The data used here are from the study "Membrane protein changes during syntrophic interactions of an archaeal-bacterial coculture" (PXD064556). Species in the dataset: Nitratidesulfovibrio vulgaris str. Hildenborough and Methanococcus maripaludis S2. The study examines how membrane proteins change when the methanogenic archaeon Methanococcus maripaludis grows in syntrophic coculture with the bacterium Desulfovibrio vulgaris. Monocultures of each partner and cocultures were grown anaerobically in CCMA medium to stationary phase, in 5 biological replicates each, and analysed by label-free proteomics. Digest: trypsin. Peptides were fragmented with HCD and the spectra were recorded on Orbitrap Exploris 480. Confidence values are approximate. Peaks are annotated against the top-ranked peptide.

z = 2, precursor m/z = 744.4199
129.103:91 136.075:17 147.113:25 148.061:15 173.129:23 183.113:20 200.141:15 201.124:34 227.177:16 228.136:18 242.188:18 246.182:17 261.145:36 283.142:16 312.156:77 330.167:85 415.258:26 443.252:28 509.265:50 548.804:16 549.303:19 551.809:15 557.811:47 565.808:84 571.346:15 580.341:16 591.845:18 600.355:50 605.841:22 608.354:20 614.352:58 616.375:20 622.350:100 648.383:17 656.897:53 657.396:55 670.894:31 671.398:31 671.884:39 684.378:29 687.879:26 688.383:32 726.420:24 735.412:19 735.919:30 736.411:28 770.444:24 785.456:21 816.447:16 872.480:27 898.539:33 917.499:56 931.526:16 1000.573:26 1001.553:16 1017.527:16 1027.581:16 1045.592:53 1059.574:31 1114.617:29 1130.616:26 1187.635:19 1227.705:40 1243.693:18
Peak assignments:
* 148.061 = y1
* 261.145 = y2
* 616.375 = y5
* 816.447 = y7
* 917.499 = y8
* 1045.592 = y9
* 687.879 = y12++
* 201.124 = b2
* 330.167 = b3
* 443.252 = b4
* 571.346 = b5
* 872.480 = b8
* 1000.573 = b9
* 1114.617 = b10
* 557.811 = b10++
* 1227.705 = b11
* 614.352 = b11++
* 670.894 = b12++
* 1027.581 = y9-H2O
* 183.113 = b2-H2O
* 312.156 = b3-H2O
* 548.804 = b10-H2O++
* 549.303 = b10-NH3++
* 605.841 = b11-NH3++
* 173.129 = a2
* 415.258 = a4
* 735.412 = precursor-H2O++
* 200.141 = int(NL-CO)
* 227.177 = int(LL)
* 228.136 = int(NL)
* 242.188 = int(IK)
* 671.398 = b12++ M+1
* 688.383 = y12++ M+1
* 735.919 = precursor-H2O++ M+1
Putative peptide: ISEIKTAEKNLLE
Assignment confidence: very high
Also possible: none found
Modifications: none
Formula: C65H114N16O23
Theoretical neutral mass: 1486.8243 Da
Precursor error: +0.7 ppm
Matched intensity: 51%
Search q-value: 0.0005
Species: Methanococcus maripaludis
Stretches of unproven order: A7-E8